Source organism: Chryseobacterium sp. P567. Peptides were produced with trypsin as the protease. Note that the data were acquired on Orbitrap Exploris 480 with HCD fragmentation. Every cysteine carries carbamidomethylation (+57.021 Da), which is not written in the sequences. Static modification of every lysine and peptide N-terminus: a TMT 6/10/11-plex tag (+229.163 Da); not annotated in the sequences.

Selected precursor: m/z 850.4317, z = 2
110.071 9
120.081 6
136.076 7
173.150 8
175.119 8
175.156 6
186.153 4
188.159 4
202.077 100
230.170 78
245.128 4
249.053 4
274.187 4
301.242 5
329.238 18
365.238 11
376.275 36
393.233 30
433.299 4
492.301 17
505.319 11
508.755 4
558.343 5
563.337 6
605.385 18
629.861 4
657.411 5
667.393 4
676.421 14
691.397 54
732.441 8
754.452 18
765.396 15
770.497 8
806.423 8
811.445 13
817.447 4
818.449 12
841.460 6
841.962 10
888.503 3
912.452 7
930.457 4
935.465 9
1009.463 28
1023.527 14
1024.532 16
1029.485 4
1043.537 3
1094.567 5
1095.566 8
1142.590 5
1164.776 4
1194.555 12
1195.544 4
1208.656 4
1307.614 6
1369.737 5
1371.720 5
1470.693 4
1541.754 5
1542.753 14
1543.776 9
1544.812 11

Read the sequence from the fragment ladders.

The uncharged mass of the precursor at m/z 850.4317 (2+) is 1698.849 Da.

Starting from water plus a proton (19.018), the y series reads from the C-terminus:
y1 376.275: +357.257 = K(+229.16)
y2 505.319: +129.044 = E
y3 691.397: +186.078 = W
y4 806.423: +115.026 = maybe D
y5 935.465: +129.042 = E
y(n) 1194.555: +259.090 = a gap that may be C(+57.02) + V, or M + Q (this step gives no order)
From the final y ion to the full peptide (MH+): 505.30 = a gap that may be L/I + Y, after taking off the terminal +229.16 (this step gives no order)

From a start of one proton (1.007), the b ions read from the N-terminal end:
b1 393.233: +392.226 = Y with the terminal +229.16
b3 563.337: +170.104 = a gap that may be A + V, or G + L/I (this step gives no order)
b5 765.396: +202.059 = a gap that may be A + M, or D + S (this step gives no order)
b7 1009.463: +244.067 = a gap that may be D + E (this step gives no order)
b8 1195.544: +186.081 = W
Mass difference, last b ion to MH+ minus H2O: 486.30 = a gap that may be E + K(+229.16) (this step gives no order)

The complement of y 1194.555 lies 113.08 from b 393.233: L/I
The complement of y 1194.555 lies 57.03 from b 563.337: G

So far the sequence reads YLG(202.059 Da)E(115.026 Da)WEK, with masses in place of the unread parts. Leu and Ile weigh the same, so both are written L.

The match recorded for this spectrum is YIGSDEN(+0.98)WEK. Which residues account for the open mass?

SD weighs 202.059, for the gap of 202.059.
N(+0.98) weighs 115.027, for the gap of 115.026.
Its calculated mass is 1698.851 Da, and the precursor gives 1698.849.

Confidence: 0.99
What each peak is: 230.170: cleaved tag, 691.397: y3, 376.275: y1, 393.233: b1, 1009.463: b7, 765.396: b5, 1194.555: y8, 365.238: a1, 505.319: y2, 935.465: y5, 806.423: y4, 136.076: imm(Y), 563.337: b3, 1195.544: b8